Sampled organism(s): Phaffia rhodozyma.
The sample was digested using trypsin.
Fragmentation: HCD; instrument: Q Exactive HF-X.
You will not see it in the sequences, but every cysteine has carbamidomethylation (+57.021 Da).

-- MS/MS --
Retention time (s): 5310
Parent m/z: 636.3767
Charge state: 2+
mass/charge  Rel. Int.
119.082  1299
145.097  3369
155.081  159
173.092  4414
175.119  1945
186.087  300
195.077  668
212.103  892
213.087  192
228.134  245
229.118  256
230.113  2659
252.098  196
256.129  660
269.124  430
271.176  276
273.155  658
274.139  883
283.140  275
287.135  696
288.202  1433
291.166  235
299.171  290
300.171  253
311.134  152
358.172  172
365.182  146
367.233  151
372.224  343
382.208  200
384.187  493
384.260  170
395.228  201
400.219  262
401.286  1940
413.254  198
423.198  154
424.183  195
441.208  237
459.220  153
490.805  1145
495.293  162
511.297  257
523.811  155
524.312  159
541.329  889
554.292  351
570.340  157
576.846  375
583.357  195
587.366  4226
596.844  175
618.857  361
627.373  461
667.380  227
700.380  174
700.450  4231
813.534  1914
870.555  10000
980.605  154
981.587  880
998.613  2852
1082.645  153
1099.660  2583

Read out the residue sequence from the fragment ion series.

A precursor at m/z 636.3767 with charge 2+ means a neutral mass of 1270.739 Da.

The y series is read from the C-terminus and starts from water plus a proton (19.018):
y1 175.119: +156.101 = R
y2 288.202: +113.083 = L/I
y3 401.286: +113.084 = L/I
y4 587.366: +186.080 = W
y5 700.450: +113.084 = L/I
y6 813.534: +113.084 = L/I
y7 870.555: +57.021 = G
y8 998.613: +128.058 = Q
y9 1099.660: +101.047 = T
How far from the last y ion to MH+? 172.09 = a gap that may be A + T (this step gives no order)

b series, read from the N-terminus, beginning at a proton (1.007):
b2 173.092: +172.085 = a gap that may be A + T (this step gives no order)
b3 274.139: +101.047 = T
b5 459.220: +185.081 = a gap that may be A + N, or G + Q (this step gives no order)

Partial sequence: [172.085 Da]TQGLLWLLR. L = Leu or Ile.

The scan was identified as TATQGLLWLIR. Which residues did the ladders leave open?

172.085 = TA (calculated 172.085)
Calculated mass 1270.740 Da; observed 1270.739 Da.

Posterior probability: 99%
Peaks accounted for: 145.10 = a2; 155.08 = b2-18; 173.09 = b2; 175.12 = y1; 186.09 = int QG; 212.10 = int TQ-18; 230.11 = int TQ; 256.13 = b3-18; 269.12 = int TQG-18; 271.18 = y2-17; 274.14 = b3; 287.14 = int TQG; 288.20 = y2; 299.17 = int QGL; 300.17 = int LW; 358.17 = int ATQG; 384.19 = b4-18; 384.26 = y3-17; 400.22 = int TQGL; 401.29 = y3; 413.25 = int LLW; 441.21 = b5-18; 459.22 = b5; 541.33 = y9-18^2+; 554.29 = b6-18; 570.34 = y4-17; 576.85 = y10-18^2+; 587.37 = y4; 627.37 = p-18^2+; 667.38 = b7-18; 700.45 = y5; 813.53 = y6; 870.56 = y7; 981.59 = y8-17; 998.61 = y8; 1099.66 = y9